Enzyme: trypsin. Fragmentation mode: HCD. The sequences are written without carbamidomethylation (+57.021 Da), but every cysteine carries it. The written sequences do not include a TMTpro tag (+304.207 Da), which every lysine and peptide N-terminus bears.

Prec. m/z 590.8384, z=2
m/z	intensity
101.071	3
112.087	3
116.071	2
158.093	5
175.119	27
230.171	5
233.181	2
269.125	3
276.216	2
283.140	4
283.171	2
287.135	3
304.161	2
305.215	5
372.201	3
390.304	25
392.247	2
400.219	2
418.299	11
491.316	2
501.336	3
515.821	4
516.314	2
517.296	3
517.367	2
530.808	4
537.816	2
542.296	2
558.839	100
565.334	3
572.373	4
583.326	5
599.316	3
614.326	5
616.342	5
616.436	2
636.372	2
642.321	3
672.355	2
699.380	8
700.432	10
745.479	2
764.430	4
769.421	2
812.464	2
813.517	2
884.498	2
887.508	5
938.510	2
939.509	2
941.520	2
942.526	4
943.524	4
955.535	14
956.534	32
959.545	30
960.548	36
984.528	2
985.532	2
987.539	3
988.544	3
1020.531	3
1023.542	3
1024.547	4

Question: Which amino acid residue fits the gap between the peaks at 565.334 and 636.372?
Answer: The difference is 71.038, which corresponds to alanine (A), residue mass 71.037.

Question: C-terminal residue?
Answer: R, arginine.

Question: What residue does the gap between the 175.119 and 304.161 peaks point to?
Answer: A residue mass of 129.043, that of glutamate (E), matches the observed gap of 129.042.

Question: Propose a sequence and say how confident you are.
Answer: IM(+15.99)AQIER
Certainty: 0.99

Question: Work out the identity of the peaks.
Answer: imm Q = 101.071 | imm R-NH3 = 112.087 | y1-NH3 = 158.093 | y1 = 175.119 | y2-NH3 = 287.135 | y2 = 304.161 | whole tag = 305.215 | a1 = 390.304 | y3-NH3 = 400.219 | b1 = 418.299 | b2-CH4SO = 501.336 | p-CH4SO 2+ = 558.839 | b2 = 565.334 | b3-CH4SO = 572.373 | y5-NH3 = 599.316 | y5 = 616.342 | b3 = 636.372 | y6-CH4SO = 699.380 | b4-CH4SO = 700.432 | b4 = 764.430 | b5-CH4SO = 813.517 | b6-H2O = 988.544

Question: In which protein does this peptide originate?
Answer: SWI/SNF-related matrix-associated actin-dependent regulator of chromatin subfamily A member 5 (SMARCA5, O60264, Homo sapiens), residues 900 to 906; it is shared, with other genes numbering 1.

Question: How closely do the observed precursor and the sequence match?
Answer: The theoretical m/z is 590.8376, which gives an error of +1.4 ppm.

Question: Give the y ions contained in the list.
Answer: y1, y2 and y5.